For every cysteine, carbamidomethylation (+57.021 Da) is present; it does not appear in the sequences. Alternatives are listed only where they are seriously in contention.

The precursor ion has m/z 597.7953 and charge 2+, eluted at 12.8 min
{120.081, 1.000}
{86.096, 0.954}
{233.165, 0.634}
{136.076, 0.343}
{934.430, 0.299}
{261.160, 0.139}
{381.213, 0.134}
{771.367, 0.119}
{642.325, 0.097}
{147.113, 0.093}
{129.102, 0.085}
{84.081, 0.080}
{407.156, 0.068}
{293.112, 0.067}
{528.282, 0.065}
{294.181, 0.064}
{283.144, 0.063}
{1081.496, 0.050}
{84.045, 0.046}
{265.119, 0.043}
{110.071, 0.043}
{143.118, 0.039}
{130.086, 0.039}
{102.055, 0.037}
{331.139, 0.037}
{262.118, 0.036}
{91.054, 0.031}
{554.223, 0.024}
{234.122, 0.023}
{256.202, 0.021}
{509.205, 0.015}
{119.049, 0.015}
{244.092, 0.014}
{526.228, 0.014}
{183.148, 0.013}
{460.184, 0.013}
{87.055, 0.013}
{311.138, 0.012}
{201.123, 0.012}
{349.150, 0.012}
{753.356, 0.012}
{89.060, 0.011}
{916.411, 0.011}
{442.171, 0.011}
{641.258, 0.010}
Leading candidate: LFYENFSFK (99%)
PTMs: none | Chemical formula: C60H79N11O15 | Calculated monoisotopic mass: 1193.5757 Da | Error: +0.3 ppm | Share of listed intensity explained: 95% | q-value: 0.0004
Fragment ions: 147.113 y_1, 294.181 y_2, 381.213 y_3, 528.282 y_4, 642.325 y_5, 771.367 y_6, 934.430 y_7, 1081.496 y_8, 261.160 b_2, 129.102 y_1-H2O, 130.086 y_1-NH3, 753.356 y_6-H2O, 916.411 y_7-H2O, 233.165 a_2, 234.122 int. NF-CO, 244.092 int. EN, 262.118 int. NF, 265.119 int. YE-CO, 283.144 int. FY-CO, 293.112 int. YE, 311.138 int. FY, 331.139 int. NFS-H2O, 349.150 int. NFS, 407.156 int. YEN, 554.223 int. FYEN, 84.045 imm E-H2O, 84.081 imm K-NH3, 86.096 imm L/I, 87.055 imm N, 102.055 imm E, 120.081 imm F, 136.076 imm Y

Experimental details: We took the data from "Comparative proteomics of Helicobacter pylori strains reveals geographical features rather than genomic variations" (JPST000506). Sample details: organism: Helicobacter pylori. The proteins underwent trypsin digestion.